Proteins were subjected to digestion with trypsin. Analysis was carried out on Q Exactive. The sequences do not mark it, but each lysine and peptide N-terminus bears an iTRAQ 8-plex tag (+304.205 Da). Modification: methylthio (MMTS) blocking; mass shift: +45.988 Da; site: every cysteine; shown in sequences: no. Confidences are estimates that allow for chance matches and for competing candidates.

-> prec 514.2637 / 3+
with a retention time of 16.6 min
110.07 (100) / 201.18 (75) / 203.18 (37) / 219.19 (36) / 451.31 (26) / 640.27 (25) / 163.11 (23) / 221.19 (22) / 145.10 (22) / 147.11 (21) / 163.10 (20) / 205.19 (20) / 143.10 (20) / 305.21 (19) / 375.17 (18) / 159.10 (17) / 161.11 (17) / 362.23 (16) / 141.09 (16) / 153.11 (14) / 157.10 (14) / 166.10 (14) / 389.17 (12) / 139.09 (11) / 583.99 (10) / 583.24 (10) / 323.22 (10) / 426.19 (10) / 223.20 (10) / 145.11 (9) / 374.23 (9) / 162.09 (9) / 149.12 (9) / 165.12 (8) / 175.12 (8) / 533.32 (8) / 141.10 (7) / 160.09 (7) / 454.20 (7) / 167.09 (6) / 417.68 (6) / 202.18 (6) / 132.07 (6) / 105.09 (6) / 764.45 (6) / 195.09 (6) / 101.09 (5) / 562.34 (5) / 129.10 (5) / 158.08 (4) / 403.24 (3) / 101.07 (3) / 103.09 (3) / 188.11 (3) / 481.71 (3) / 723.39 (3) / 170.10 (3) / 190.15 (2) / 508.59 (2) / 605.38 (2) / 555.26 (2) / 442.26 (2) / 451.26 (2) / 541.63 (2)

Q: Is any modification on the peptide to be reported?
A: No, none.

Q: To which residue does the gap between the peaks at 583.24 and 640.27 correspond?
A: The gap is 57.03, which matches glycine (G), residue mass 57.02.

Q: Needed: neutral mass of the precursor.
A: 1539.769 Da, found by subtracting 1.00728 from the m/z and multiplying the difference by 3.

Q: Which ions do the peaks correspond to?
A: y1 +K at 451.31, y4 +GQQ at 764.45, y5++ +H at 451.26, b1 +C at 454.20, b2 +E at 583.24, b3 +G at 640.27, b4++ +H at 389.17, b5++ +G at 417.68, b6++ +Q at 481.71, y2-NH3 at 562.34, prec-NH3+++ at 508.59, Q immonium at 101.07, H immonium at 110.07, whole tag at 305.21

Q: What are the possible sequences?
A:
1. CEGHGQQK [99%]